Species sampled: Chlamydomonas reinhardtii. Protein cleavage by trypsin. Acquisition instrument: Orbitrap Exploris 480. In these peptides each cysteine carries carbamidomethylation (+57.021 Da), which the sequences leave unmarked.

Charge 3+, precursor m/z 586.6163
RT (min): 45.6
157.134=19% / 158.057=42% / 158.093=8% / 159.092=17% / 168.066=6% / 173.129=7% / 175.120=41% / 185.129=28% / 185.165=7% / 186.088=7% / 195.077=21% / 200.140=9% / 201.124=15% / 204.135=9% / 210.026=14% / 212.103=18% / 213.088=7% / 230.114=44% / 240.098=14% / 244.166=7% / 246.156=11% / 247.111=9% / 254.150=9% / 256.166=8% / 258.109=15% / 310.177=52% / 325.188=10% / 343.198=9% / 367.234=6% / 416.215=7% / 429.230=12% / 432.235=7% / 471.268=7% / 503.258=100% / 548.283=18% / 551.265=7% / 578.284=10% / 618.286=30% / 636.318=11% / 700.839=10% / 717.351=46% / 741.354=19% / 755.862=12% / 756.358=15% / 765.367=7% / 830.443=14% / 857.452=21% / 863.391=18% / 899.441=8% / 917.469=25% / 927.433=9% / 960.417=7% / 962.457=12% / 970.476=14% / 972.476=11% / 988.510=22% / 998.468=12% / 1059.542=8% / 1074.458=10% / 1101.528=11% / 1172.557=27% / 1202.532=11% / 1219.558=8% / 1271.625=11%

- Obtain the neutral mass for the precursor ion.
  Result 1756.827 Da; calc: (m/z − 1.00728) × 3.

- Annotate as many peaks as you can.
  310.177: y2, 857.452: y6, 429.230: y6^2+, 972.476: y7, 1101.528: y8, 551.265: y8^2+, 1172.557: y9, 1271.625: y10, 636.318: y10^2+, 700.839: y11^2+, 230.114: b2, 755.862: y12-H2O^2+, 756.358: y12-NH3^2+, 212.103: b2-H2O, 213.088: b2-NH3, 548.283: int. DYRL

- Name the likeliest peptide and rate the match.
  TQQEVAEDYRLDYK
Posterior probability: 99%

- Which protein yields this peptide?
  Golgi apparatus protein 1 (CHLRE_01g005050v5, A8JFZ2), residues 170 to 183.

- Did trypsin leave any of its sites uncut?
  The number of missed sites is 1: after R10.

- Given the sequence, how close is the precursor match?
  Since the calculated m/z is 586.6162, the error works out to +0.2 ppm.

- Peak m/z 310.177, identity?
  What appears at m/z 310.177 is y2, namely the last 2 residues (YK), charge 1+.